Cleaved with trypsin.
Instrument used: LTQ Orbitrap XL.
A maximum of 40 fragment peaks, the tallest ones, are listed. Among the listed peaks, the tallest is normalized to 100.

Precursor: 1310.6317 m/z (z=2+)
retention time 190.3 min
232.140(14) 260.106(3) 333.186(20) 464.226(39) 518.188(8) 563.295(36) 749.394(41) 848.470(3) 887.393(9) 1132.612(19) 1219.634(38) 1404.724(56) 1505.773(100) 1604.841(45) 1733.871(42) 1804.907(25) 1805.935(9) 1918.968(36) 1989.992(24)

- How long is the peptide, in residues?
  The peptide has 26 residues.

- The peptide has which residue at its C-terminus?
  The residue is arginine (R).

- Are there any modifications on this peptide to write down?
  No, none.

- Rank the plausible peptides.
  MQEELANAEVTGQSGGGLVSVVMTGR, probability 90%

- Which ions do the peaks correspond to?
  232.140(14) [y2] 260.106(3) [b2] 333.186(20) [y3] 464.226(39) [y4] 518.188(8) [b4] 563.295(36) [y5] 749.394(41) [y7] 848.470(3) [y8] 887.393(9) [b8] 1132.612(19) [y12] 1219.634(38) [y13] 1404.724(56) [y15] 1505.773(100) [y16] 1604.841(45) [y17] 1733.871(42) [y18] 1804.907(25) [y19] 1805.935(9) [unknown] 1918.968(36) [y20] 1989.992(24) [y21]

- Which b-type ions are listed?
  b2, b4 and b8.

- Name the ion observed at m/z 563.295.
  The identity of the m/z 563.295 peak is y5: the last 5 residues (VMTGR), charge 1+.

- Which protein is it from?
  Nucleoid-associated protein PP_4268 (PP_4268, Q88F31), residues 23 to 48.

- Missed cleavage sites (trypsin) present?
  Zero missed sites.